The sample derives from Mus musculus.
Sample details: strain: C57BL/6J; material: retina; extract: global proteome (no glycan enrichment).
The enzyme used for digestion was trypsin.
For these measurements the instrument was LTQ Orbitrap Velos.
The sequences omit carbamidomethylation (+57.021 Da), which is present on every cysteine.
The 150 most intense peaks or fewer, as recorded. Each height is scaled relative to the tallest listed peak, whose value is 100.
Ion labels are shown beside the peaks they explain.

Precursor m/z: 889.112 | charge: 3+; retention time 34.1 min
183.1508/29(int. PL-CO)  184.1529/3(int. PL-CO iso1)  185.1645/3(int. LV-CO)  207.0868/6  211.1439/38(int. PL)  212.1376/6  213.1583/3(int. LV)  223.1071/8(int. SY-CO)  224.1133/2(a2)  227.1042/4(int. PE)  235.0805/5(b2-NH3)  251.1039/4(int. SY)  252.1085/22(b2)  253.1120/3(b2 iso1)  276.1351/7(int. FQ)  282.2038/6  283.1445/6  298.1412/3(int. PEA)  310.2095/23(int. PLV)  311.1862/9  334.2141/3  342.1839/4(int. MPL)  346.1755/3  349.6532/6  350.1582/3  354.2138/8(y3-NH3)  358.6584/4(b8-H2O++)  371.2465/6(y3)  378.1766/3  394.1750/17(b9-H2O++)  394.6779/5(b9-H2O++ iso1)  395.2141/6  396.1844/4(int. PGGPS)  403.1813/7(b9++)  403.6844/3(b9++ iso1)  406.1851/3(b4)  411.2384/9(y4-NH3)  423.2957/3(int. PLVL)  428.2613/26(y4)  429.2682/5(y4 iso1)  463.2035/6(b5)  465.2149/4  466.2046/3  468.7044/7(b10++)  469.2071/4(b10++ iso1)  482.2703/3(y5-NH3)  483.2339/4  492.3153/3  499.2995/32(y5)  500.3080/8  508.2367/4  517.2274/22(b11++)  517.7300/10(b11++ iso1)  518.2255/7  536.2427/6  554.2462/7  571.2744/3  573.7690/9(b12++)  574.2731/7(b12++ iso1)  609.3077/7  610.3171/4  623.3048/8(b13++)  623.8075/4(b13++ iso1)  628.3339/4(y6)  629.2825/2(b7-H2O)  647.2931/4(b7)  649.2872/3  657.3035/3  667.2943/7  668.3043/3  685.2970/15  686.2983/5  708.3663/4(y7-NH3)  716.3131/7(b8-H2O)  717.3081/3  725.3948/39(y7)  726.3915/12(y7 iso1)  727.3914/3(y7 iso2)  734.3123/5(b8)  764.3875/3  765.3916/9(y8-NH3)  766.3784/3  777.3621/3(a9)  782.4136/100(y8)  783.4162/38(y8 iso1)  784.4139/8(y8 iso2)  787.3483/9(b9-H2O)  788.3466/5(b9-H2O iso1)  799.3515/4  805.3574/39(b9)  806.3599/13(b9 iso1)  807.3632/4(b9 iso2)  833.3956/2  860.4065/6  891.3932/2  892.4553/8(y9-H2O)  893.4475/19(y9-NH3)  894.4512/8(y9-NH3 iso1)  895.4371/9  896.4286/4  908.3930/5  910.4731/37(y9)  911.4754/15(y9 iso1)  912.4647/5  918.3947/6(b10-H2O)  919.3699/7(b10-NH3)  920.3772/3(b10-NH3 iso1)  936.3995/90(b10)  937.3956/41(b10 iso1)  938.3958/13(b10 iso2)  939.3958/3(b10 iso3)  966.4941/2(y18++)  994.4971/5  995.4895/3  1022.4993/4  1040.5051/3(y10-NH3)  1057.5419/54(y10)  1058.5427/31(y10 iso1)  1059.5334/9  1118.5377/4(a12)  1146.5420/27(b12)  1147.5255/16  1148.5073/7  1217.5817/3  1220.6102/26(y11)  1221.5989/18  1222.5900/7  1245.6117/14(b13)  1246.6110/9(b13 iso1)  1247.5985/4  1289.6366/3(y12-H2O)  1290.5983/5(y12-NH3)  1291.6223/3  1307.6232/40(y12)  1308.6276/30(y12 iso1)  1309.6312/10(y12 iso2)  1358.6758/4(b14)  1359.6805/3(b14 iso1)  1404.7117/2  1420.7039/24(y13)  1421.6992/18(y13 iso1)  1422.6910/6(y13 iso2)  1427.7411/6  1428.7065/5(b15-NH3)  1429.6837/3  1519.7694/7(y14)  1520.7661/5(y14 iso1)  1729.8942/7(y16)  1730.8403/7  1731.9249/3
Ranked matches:
1. HNPGGPSSAMPLVLSYFQGPEAGPVR	99%
Mods: none
Calculated mass: 2664.3119 Da
Bonds covered: 20 of 25
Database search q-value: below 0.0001
Organism: Mus musculus
Precursor neutral mass: 2664.314 Da
Order taken from the database: H1-N2, P3-G4, P6-S7, P24-R26